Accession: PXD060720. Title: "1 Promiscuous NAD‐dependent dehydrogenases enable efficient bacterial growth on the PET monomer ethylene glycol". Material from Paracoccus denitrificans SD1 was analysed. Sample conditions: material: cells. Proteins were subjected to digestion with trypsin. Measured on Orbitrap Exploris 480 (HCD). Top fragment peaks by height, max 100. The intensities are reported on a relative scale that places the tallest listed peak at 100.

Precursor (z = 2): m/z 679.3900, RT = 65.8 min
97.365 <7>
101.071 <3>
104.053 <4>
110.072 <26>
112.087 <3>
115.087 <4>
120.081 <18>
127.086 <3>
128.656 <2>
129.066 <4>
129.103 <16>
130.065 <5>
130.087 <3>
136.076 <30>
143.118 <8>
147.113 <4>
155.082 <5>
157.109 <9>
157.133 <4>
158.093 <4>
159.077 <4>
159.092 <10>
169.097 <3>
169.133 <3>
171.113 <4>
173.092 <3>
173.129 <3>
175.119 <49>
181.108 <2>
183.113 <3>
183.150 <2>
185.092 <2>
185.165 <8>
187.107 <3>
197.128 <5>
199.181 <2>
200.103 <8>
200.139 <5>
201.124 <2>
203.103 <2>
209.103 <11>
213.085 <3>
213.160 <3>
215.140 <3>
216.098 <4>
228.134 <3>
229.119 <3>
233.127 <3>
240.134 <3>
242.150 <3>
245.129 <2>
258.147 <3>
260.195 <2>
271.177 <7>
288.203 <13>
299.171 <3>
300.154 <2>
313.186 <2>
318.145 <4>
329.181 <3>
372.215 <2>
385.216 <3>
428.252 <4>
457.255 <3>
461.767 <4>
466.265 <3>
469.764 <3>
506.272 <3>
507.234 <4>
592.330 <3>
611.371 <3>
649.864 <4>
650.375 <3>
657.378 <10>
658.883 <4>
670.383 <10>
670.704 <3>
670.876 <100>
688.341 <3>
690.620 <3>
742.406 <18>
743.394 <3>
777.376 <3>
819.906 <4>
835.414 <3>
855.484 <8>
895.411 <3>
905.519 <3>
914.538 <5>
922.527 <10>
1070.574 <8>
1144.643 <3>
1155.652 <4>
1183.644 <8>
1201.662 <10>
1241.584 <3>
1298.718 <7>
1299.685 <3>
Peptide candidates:
1. RGGGVALMLTNLR (50%)
2. RGGGVALMLTNIR (50%)
Measured neutral mass: 1356.765 Da
Assignments for the first candidate: 104.053 -> immonium M, 112.087 -> immonium R-NH3, 143.118 -> int. VA-CO, 157.109 -> y1-H2O, 158.093 -> y1-NH3, 171.113 -> int. VA, 175.119 -> y1, 197.128 -> int. LT-H2O, 200.139 -> int. NL-CO, 215.140 -> int. LT, 216.098 -> int. TN, 228.134 -> int. NL, 245.129 -> int. LM, 271.177 -> y2-NH3, 288.203 -> y2, 329.181 -> int. LTN, 385.216 -> y3-NH3, 428.252 -> b9++, 466.265 -> y8++, 469.764 -> b10-H2O++, 592.330 -> b12++, 611.371 -> b7, 670.383 -> parent-H2O++, 670.876 -> parent-NH3++, 742.406 -> b8, 855.484 -> b9, 1070.574 -> b11, 1144.643 -> y11, 1183.644 -> b12, 1201.662 -> y12